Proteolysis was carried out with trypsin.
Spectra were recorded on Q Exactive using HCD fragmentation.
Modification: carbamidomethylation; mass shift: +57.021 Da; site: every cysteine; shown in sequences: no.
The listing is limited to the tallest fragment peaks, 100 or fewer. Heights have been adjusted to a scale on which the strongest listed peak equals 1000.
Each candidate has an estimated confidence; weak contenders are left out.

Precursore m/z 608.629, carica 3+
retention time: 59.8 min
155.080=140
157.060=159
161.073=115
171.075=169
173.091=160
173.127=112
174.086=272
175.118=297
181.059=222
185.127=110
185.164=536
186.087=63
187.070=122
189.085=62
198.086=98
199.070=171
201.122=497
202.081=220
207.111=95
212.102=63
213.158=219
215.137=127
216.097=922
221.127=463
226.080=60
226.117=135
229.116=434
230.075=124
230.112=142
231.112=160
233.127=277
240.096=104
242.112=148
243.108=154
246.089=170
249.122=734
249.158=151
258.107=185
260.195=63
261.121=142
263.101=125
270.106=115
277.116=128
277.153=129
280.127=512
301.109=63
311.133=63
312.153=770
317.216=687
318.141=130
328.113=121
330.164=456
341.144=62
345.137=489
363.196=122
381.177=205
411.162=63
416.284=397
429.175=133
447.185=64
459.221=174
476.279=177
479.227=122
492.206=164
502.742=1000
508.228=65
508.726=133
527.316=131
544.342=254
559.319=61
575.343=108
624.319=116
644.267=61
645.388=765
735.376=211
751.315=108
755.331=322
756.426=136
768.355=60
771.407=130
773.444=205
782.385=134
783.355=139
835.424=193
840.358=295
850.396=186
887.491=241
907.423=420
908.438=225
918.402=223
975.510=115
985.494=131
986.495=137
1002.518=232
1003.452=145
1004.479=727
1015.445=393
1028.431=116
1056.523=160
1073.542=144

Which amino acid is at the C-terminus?
Lysine, symbol K.

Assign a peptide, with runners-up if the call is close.
SQEFSTAADNQTQVGIK, 99%

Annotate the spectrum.
y_2	260.195
y_3	317.216
y_4	416.284
y_5	544.342
y_6	645.388
y_7	773.444
y_8	887.491
y_9	1002.518
y_10	1073.542
b_2	216.097
b_3	345.137
b_4	492.206
b_7	751.315
y_5-17	527.316
y_7-17	756.426
y_9-17	985.494
y_10-17	1056.523
b_2-18	198.086
b_2-17	199.070
b_3-17	328.113
internal-AAD	258.107
y_9-17 M+1	986.495

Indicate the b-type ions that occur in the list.
b2, b3, b4 and b7.